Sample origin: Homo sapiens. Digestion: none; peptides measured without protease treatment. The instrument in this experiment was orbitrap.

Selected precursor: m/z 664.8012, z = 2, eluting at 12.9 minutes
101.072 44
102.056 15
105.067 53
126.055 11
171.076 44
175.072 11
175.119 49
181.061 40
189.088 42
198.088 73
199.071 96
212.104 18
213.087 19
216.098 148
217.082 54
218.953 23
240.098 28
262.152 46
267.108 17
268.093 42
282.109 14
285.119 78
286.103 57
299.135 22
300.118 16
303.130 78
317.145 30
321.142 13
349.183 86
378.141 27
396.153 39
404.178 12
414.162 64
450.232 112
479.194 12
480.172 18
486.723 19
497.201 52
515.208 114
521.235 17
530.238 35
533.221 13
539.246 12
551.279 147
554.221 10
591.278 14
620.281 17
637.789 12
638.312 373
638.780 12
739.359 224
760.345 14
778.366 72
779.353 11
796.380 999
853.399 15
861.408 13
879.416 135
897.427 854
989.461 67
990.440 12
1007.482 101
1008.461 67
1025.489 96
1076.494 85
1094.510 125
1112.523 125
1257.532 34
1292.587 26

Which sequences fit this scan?
ESSQTGTSTTSSR (very high)

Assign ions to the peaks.
175.119,y1
262.152,y2
349.183,y3
450.232,y4
551.279,y5
638.312,y6
739.359,y7
796.380,y8
897.427,y9
1025.489,y10
1112.523,y11
217.082,b2
533.221,b5
778.366,y8-H2O
779.353,y8-NH3
879.416,y9-H2O
1007.482,y10-H2O
1008.461,y10-NH3
1094.510,y11-H2O
591.278,y12-H2O++
199.071,b2-H2O
286.103,b3-H2O
414.162,b4-H2O
515.208,b5-H2O
102.056,a1
189.088,a2
175.072,int(SS)
198.088,int(SQ-H2O)
216.098,int(SQ)
285.119,int(SSQ-H2O)
299.135,int(SQT-H2O)
303.130,int(SSQ)
317.145,int(SQT)
404.178,int(SSQT)
101.072,Imm-Q

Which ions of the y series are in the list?
y1, y2, y3, y4, y5, y6, y7, y8, y9, y10 and y11.

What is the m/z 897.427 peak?
m/z 897.427 is labelled y9, which refers to the last 9 residues (TGTSTTSSR), charge 1+.